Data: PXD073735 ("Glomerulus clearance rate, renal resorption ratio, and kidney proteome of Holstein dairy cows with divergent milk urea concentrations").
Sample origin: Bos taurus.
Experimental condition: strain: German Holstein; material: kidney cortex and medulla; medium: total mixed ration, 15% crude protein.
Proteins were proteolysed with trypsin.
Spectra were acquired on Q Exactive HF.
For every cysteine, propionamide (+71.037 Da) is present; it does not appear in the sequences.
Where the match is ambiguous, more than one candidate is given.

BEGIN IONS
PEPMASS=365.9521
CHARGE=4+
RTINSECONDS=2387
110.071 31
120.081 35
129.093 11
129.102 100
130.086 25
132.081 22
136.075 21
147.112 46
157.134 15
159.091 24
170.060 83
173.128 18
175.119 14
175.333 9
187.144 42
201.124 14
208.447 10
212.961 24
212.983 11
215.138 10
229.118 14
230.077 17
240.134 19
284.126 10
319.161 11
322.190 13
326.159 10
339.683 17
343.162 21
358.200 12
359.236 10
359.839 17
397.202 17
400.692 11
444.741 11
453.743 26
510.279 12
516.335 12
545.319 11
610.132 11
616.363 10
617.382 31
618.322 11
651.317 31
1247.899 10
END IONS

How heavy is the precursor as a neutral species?
1459.779 Da, from (m/z − 1.00728) × 4.

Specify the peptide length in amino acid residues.
13 residues.

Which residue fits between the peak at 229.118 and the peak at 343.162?
The two peaks differ by 114.044; this matches asparagine (N), residue mass 114.043.

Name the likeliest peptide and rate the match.
LDNVLLDHSGHIK
Match probability: 99%

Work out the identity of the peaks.
y_1 147.112, y_6++ 339.683, y_7++ 397.202, y_8++ 453.743, y_9++ 510.279, b_2 229.118, b_3 343.162, y_1-H2O 129.102, y_1-NH3 130.086, y_8-H2O++ 444.741, a_2 201.124, imm. H 110.071

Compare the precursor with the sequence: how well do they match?
Referenced to the computed m/z of 365.9519, the error is +0.7 ppm.

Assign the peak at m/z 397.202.
m/z 397.202 is identified as y_7++, representing the last 7 residues (DHSGHIK), charge 2+.